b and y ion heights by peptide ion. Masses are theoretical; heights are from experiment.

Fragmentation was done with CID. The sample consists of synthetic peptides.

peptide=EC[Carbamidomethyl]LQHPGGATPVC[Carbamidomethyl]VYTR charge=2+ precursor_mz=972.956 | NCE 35
moz:1506.683; h:2; ann:b14
moz:1414.690; h:8; ann:y13
moz:1277.631; h:100; ann:y12
moz:1247.584; h:2; ann:b12
moz:1180.578; h:8; ann:y11
moz:1123.556; h:5; ann:y10
moz:1066.535; h:3; ann:y9
moz:1051.463; h:3; ann:b10
moz:995.498; h:6; ann:y8
moz:950.415; h:5; ann:b9
moz:908.435; h:7; ann:y16++
moz:894.450; h:15; ann:y7
moz:879.378; h:2; ann:b8
moz:828.420; h:3; ann:y15++
moz:822.356; h:1; ann:b7
moz:771.878; h:1; ann:y14++
moz:707.848; h:6; ann:y13++
moz:698.329; h:9; ann:y5
moz:668.282; h:16; ann:b5
moz:639.319; h:2; ann:y12++
moz:624.296; h:3; ann:b12++
moz:538.298; h:1; ann:y4
moz:531.223; h:1; ann:b4
moz:439.230; h:2; ann:y3

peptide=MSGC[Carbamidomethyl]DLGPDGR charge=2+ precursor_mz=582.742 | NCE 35
moz:1033.437; h:12; ann:y10
moz:946.405; h:29; ann:y9
moz:933.344; h:14; ann:b9
moz:889.383; h:7; ann:y8
moz:729.353; h:22; ann:y7
moz:721.264; h:11; ann:b7
moz:664.243; h:26; ann:b6
moz:614.326; h:27; ann:y6
moz:551.159; h:19; ann:b5
moz:517.222; h:15; ann:y10++
moz:501.242; h:100; ann:y5
moz:473.706; h:9; ann:y9++
moz:445.195; h:6; ann:y8++
moz:444.220; h:26; ann:y4
moz:436.132; h:5; ann:b4
moz:347.167; h:1; ann:y3
moz:276.101; h:2; ann:b3
moz:232.140; h:16; ann:y2
moz:219.080; h:6; ann:b2

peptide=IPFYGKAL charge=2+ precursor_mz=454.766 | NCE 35
moz:795.440; h:15; ann:y7
moz:777.429; h:3; ann:b7
moz:706.392; h:5; ann:b6
moz:698.387; h:27; ann:y6
moz:551.319; h:14; ann:y5
moz:521.276; h:2; ann:b4
moz:398.224; h:100; ann:y7++
moz:389.218; h:7; ann:b7++
moz:388.255; h:9; ann:y4
moz:358.213; h:3; ann:b3
moz:349.697; h:12; ann:y6++
moz:211.144; h:6; ann:b2
moz:203.139; h:2; ann:y2

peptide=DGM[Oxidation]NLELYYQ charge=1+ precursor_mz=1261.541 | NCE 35
moz:1146.514; h:4; ann:y9
moz:1115.471; h:100; ann:b9
moz:1089.492; h:1; ann:y8
moz:952.408; h:97; ann:b8
moz:942.457; h:2; ann:y7
moz:828.414; h:3; ann:y6
moz:789.345; h:31; ann:b7
moz:715.330; h:5; ann:y5
moz:676.261; h:9; ann:b6
moz:586.287; h:3; ann:y4
moz:547.218; h:5; ann:b5
moz:434.134; h:1; ann:b4

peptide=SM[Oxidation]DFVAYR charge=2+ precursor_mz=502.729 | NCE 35
moz:830.339; h:41; ann:b7
moz:770.383; h:100; ann:y6
moz:667.276; h:7; ann:b6
moz:655.356; h:26; ann:y5
moz:596.238; h:16; ann:b5
moz:508.288; h:33; ann:y4
moz:497.170; h:3; ann:b4
moz:459.213; h:11; ann:y7++
moz:409.219; h:58; ann:y3
moz:350.102; h:19; ann:b3
moz:338.182; h:21; ann:y2
moz:328.182; h:11; ann:y5++
moz:235.075; h:22; ann:b2
moz:175.119; h:33; ann:y1

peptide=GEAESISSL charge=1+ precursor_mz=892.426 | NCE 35
moz:761.331; h:54; ann:b8
moz:706.362; h:15; ann:y7
moz:674.299; h:37; ann:b7
moz:635.325; h:12; ann:y6
moz:587.267; h:100; ann:b6
moz:506.282; h:17; ann:y5
moz:474.183; h:18; ann:b5
moz:419.250; h:4; ann:y4
moz:387.151; h:9; ann:b4
moz:306.166; h:4; ann:y3
moz:258.108; h:2; ann:b3

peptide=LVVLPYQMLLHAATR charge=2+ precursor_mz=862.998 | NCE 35
moz:1512.836; h:3; ann:y13
moz:1449.829; h:2; ann:b13
moz:1413.767; h:7; ann:y12
moz:1378.792; h:4; ann:b12
moz:1307.754; h:5; ann:b11
moz:1300.683; h:100; ann:y11
moz:1203.630; h:5; ann:y10
moz:1170.696; h:3; ann:b10
moz:1057.611; h:5; ann:b9
moz:1040.567; h:6; ann:y9
moz:944.527; h:3; ann:b8
moz:912.508; h:10; ann:y8
moz:813.487; h:2; ann:b7
moz:806.456; h:3; ann:y14++
moz:781.468; h:8; ann:y7
moz:756.921; h:28; ann:y13++
moz:707.387; h:41; ann:y12++
moz:668.384; h:13; ann:y6
moz:650.845; h:68; ann:y11++
moz:602.319; h:2; ann:y10++
moz:555.300; h:15; ann:y5
moz:520.787; h:2; ann:y9++
moz:425.312; h:3; ann:b4
moz:418.241; h:6; ann:y4
moz:347.204; h:2; ann:y3
moz:312.228; h:9; ann:b3

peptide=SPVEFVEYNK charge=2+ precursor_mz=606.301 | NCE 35
moz:1065.489; h:6; ann:b9
moz:1027.510; h:35; ann:y8
moz:951.446; h:10; ann:b8
moz:928.441; h:82; ann:y7
moz:799.398; h:100; ann:y6
moz:788.383; h:19; ann:b7
moz:659.340; h:20; ann:b6
moz:652.330; h:42; ann:y5
moz:562.785; h:47; ann:y9++
moz:560.271; h:19; ann:b5
moz:553.262; h:41; ann:y4
moz:514.258; h:18; ann:y8++
moz:424.219; h:25; ann:y3
moz:413.203; h:29; ann:b4
moz:326.669; h:5; ann:y5++
moz:284.160; h:17; ann:b3
moz:261.156; h:6; ann:y2
moz:185.092; h:4; ann:b2